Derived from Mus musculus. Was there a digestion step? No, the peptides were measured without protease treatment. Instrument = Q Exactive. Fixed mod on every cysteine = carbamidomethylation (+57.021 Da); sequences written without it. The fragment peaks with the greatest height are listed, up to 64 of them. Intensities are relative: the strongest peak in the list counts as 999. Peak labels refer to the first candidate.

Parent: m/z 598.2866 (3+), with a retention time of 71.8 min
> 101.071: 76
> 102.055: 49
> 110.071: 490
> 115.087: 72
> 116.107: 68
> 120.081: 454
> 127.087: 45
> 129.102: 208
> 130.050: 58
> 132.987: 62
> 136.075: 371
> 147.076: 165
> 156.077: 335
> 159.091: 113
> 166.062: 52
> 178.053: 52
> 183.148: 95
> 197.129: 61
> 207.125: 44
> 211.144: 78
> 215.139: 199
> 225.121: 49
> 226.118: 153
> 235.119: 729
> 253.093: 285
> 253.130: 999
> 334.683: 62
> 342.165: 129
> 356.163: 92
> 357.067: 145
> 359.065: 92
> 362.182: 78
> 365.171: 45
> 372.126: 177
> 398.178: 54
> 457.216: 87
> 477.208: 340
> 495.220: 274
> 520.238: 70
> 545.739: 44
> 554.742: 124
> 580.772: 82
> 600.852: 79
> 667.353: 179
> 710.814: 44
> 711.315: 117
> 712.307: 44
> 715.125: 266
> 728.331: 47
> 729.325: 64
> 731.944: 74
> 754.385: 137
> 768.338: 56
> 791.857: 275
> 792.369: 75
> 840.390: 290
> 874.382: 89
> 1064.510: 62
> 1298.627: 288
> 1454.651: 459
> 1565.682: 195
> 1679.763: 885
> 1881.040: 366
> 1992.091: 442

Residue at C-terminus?
Histidine (H)

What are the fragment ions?
102.055: a1
110.071: Imm-H
120.081: Imm-F
136.075: Imm-Y
156.077: y1
183.148: int PI-CO
211.144: int PI
215.139: a2
225.121: b2-H2O
235.119: y2-H2O
253.093: int HD
253.130: y2
356.163: b6-H2O++
362.182: b3-H2O
365.171: b6++
398.178: int PHY
457.216: y4
477.208: b4-H2O
495.220: b4
520.238: b8++
554.742: b9-H2O++
667.353: y6
711.315: b6-H2O
729.325: b6
754.385: y7
874.382: b7-H2O
1064.510: y9
1298.627: y11

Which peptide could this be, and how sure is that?
ELHDPHYFSPIGFPH 0.99

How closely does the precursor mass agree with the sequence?
m/z calculated: 598.2862. Resulting error: +0.6 ppm.

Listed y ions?
y1, y2, y4, y6, y7, y9 and y11.

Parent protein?
Clusterin (Clu, Q06890), residues 198 to 212.